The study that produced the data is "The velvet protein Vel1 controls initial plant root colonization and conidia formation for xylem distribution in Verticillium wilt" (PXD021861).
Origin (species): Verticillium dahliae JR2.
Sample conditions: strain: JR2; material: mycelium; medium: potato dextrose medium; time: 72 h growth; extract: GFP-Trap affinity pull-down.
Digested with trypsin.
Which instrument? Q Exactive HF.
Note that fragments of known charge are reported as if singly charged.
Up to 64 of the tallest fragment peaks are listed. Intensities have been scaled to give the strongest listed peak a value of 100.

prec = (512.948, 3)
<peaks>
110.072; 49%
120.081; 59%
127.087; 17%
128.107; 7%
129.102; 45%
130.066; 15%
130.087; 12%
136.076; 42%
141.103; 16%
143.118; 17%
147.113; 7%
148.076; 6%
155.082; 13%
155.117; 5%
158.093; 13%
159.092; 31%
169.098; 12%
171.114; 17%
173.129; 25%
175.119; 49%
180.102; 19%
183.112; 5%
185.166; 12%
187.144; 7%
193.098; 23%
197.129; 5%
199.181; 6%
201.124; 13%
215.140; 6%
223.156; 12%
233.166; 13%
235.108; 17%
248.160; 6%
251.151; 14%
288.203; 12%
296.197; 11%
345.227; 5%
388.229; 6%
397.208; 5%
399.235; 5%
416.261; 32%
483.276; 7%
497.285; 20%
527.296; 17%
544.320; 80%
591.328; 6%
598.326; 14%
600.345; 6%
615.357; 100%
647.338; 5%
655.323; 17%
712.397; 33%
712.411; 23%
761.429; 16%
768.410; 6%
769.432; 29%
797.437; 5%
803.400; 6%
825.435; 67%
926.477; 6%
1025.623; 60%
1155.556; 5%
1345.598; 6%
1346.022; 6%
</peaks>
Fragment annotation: {"175.119": "y1 +R", "288.203": "y2 +L", "416.261": "y3 +Q", "544.320": "y4 +Q", "615.357": "y5 +A", "712.411": "y6 +P", "769.432": "y7 +G", "655.323": "b6", "768.410": "b7 +L", "825.435": "b8 +G", "158.093": "y1-NH3", "399.235": "y3-NH3", "527.296": "y4-NH3", "598.326": "y5-NH3", "197.129": "b2-CH4SO", "591.328": "b6-CH4SO", "761.429": "b8-CH4SO", "797.437": "a8", "127.087": "int. GP-CO", "141.103": "int. PA-CO", "143.118": "int. GL-CO", "155.082": "int. GP", "169.098": "int. PA", "171.114": "int. GL", "223.156": "int. LH-CO", "251.151": "int. LH", "110.072": "H immonium"}
Best hit: LM[Oxidation]LHSGLGPAQQLR (prob. 99%)
Chemical formula: C66H113N21O19S | Monoisotopic mass: 1535.8242 Da | Explained intensity: 54% | Bonds covered: 8 of 13 | From protein: Glucose-methanol-choline oxidoreductase N-terminal domain-containing protein (BJF96_g7313, A0A2J8FBV7) | Taxon: Verticillium dahliae